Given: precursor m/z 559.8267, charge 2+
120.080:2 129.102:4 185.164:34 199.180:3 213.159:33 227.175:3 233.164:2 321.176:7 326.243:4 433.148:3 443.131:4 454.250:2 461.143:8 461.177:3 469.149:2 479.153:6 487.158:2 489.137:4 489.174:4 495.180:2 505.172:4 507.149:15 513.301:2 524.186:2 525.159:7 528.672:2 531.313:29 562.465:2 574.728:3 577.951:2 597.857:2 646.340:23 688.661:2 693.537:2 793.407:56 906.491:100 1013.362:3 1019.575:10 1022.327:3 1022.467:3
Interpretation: VLLFDPISSK
Chance of being right: 0.99
PTMs: none
Elemental formula: C53H87N11O15
Calculated monoisotopic mass: 1117.6383 Da
Precursor error: +0.5 ppm
Backbone bonds with an ion: 6 of 9
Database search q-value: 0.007
Neutral mass: 1117.639 Da
Stretches of unproven order: P6-I7, S8-K10
Explained peaks: 321.176 y3, 531.313 y5, 646.340 y6, 793.407 y7, 906.491 y8, 1019.575 y9, 213.159 b2, 326.243 b3, 129.102 y1-H2O, 513.301 y5-H2O, 185.164 a2, 199.180 LL-CO internal, 227.175 LL internal, 120.080 imm F

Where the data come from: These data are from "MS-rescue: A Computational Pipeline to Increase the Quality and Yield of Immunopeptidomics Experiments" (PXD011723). Species of origin: Homo sapiens. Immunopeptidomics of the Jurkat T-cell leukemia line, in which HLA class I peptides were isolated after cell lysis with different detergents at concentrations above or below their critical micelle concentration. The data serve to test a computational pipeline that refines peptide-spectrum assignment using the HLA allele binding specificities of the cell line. The sample: strain: Jurkat; material: cells; health: T-cell acute lymphoblastic leukemia; treatment: lysis with sodium deoxycholate; dose: 0.25% (w/v); extract: HLA class I immunoprecipitation (W6/32); fraction: pooled odd fractions. Prep note: protease digestion skipped. Instrument = Orbitrap Fusion Lumos.